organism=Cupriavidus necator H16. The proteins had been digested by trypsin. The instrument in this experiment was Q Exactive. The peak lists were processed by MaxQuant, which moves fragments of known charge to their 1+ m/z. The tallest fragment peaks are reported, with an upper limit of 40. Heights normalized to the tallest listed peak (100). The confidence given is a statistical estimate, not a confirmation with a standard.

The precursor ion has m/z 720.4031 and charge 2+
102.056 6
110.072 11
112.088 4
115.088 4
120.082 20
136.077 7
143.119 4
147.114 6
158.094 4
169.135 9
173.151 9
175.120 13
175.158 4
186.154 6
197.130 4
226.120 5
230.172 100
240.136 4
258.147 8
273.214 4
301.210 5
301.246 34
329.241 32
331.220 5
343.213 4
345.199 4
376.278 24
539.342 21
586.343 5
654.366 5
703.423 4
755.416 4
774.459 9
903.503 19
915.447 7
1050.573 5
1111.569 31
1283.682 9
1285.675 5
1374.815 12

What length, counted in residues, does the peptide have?
Length: 8 residues.

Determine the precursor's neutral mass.
That works out to 1438.792 Da: (m/z − 1.00728) × 2.

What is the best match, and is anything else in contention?
1) [TMT6plex]-VPVC[Carbamidomethyl]TDYK[TMT6plex] | high, 99%

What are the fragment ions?
136.077: imm. Y
230.172: cleaved tag
301.246: a1+
329.241: b1+
376.278: y1+
539.342: y2+
654.366: y3+
755.416: y4+
915.447: y5+
1111.569: y7+